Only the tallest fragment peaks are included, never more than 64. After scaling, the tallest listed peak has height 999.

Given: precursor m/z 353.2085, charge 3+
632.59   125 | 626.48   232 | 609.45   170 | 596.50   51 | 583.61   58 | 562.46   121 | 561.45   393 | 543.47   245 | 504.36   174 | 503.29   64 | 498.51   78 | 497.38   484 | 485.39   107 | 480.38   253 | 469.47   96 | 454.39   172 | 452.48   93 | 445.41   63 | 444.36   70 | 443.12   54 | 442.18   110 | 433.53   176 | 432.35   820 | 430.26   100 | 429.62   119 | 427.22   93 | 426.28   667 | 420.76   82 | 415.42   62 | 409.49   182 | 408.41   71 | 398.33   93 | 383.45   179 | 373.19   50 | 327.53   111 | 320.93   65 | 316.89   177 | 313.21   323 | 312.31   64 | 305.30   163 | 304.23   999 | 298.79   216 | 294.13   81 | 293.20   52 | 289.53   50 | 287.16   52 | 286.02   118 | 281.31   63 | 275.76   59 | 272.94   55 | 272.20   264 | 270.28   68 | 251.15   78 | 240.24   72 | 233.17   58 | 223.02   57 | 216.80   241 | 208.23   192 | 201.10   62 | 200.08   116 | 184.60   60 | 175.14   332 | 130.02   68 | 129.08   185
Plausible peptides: {"(carb)-RLLAEKER": "fairly confident, 90%"}
Molecular formula: C44H80N16O14 | Mass error: -0.3 ppm | Share of listed intensity explained: 52% | Bonds covered: 7 of 7 | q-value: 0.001 | Source protein: Prelamin-A/C (LMNA, P02545) | Location: 336-343 | Taxon: Homo sapiens | Precursor neutral mass: 1056.604 Da | Order taken from the database: none
Peak assignments: y2+ 304.23 | y3+ 432.35 | b3+ 426.28 | b4+ 497.38 | y4+ 561.45 | y1+ 175.14 | b2+ 313.21 | y3++ 216.80 | b5+ 626.48 | y5++ 316.89 | y3+ iso1 433.53 | y4+ iso1 562.46 | b1+ 200.08 | a3+ 398.33 | b3+ iso1 427.22 | b4+ iso1 498.51 | b3-H2O+ 408.41 | y6++ 373.19

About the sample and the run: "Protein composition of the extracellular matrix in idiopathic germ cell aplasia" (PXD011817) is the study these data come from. Sample organism: Homo sapiens. Sample conditions: material: testis decellularized extracellular matrix; clinical group: idiopathic non-obstructive azoospermia; extract: urea/thiourea/CHAPS/Zwittergent solubilized ECM proteins, tryptic FASP digest. Peptides were generated by digestion with trypsin. The peptides were measured on LTQ Orbitrap. Fragment masses are of low resolution, good to about 0.5 m/z.